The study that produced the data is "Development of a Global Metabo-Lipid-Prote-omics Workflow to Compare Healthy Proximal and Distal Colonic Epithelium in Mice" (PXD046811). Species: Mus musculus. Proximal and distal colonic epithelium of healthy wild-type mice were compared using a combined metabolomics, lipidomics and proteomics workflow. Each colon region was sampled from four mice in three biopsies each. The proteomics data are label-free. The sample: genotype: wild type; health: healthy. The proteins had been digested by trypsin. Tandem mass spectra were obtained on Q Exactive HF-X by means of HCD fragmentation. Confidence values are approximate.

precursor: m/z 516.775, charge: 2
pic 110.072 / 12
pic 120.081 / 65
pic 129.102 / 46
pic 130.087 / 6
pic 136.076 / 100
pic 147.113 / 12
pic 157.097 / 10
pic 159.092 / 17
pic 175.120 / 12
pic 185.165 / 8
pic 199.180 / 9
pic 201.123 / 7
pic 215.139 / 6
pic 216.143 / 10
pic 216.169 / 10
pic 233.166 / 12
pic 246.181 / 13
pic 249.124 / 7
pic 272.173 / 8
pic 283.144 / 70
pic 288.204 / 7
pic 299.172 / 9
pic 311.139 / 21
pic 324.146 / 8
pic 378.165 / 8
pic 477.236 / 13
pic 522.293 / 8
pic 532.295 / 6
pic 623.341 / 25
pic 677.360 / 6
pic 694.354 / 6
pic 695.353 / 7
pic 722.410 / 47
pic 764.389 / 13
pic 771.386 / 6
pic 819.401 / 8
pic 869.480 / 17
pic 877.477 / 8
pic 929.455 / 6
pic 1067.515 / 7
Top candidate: YFVTFEVK
Est. probability: 99%
Other contenders: none close
Modifications: none
Chemical formula: C52H73N9O13
Monoisotopic mass: 1031.5328 Da
Bond coverage: 6 of 7
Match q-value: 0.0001
Protein: NADH dehydrogenase [ubiquinone] 1 alpha subcomplex assembly factor 4 (Ndufaf4, Q9D1H6)
Ion assignments:
imm. F: 120.081
y1-18: 129.102
y1-17: 130.087
imm. Y: 136.076
y1: 147.113
int. VT: 201.123
y2: 246.181
int. TF: 249.124
a2: 283.144
b2: 311.139
int. TFE: 378.165
int. VTFE: 477.236
y4: 522.293
y5: 623.341
y6: 722.410
y7: 869.480